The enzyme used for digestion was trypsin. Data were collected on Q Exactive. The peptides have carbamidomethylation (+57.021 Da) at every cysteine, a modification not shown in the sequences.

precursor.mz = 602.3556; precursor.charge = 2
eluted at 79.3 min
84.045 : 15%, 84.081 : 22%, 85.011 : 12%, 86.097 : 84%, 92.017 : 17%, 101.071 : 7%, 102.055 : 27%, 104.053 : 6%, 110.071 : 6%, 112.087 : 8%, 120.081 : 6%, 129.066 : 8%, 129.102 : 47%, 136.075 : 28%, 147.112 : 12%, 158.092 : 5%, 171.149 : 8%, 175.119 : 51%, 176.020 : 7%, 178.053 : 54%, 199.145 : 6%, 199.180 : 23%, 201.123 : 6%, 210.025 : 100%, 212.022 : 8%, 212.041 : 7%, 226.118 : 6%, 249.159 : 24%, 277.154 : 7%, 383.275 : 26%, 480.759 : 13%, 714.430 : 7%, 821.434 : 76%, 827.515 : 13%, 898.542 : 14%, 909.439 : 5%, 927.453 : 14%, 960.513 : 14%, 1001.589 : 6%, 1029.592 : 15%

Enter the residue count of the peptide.
Length: 10 residues.

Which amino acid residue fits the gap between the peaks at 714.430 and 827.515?
The residue matching the gap of 113.085 is leucine or isoleucine (L/I), residue mass 113.084.

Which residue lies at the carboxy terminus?
R (arginine).

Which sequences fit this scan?
LIRPAYIAMR
Confidence: very strong

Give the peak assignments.
imm(L/I)	86.10
imm(M)	104.05
imm(R-NH3)	112.09
imm(Y)	136.08
y1-NH3	158.09
y1	175.12
a2	199.18
internal YI-CO	249.16
internal YI	277.15
b3	383.28
y8-NH3++	480.76
b6	714.43
y7	821.43
b7	827.52
y8-NH3	960.51
a9	1001.59
b9	1029.59

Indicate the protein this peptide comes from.
Aspartyl protease family protein 2 (APF2, Q9LNJ3), residues 373 to 382; the same sequence is also encoded elsewhere (other genes: 5).

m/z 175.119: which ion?
Ion: y1. m/z: 175.119. Corresponds to the last residue (R), charge 1+.

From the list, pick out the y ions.
y1 and y7.

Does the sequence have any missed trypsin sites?
Count: 0.